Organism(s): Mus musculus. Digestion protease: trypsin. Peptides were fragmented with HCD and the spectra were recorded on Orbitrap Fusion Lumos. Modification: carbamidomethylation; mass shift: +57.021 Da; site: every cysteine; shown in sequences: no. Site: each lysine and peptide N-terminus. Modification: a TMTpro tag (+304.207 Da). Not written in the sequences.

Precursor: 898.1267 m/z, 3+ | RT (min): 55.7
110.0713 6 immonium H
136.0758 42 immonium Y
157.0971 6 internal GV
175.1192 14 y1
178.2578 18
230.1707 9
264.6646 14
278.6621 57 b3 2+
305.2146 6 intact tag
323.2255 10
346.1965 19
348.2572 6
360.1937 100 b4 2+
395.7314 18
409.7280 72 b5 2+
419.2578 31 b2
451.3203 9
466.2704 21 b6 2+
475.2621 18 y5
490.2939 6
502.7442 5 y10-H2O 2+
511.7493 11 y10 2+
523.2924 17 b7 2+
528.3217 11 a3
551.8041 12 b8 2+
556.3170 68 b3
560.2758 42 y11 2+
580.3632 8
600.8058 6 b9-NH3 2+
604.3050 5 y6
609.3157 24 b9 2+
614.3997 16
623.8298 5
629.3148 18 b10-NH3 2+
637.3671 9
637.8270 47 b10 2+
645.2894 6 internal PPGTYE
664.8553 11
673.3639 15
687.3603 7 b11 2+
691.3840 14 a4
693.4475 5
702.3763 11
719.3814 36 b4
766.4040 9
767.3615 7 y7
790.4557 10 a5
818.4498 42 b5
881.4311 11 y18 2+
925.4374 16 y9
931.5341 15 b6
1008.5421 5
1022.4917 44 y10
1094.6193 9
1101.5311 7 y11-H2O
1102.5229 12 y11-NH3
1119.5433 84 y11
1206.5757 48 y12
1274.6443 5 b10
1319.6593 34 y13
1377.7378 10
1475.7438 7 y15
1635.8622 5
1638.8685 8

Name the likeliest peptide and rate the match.
GGHYVLNGDGVLSPPGTYEAAGTR
Match probability: 99%

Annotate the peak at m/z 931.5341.
At m/z 931.5341: b6, corresponding to the first 6 residues (GGHYVL), charge 1+.

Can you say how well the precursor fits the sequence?
That is an error of +0.2 ppm, since the calculated m/z is 898.1265.

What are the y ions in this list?
y1, y5, y6, y7, y9, y10, y11, y12, y13, y15 and y18.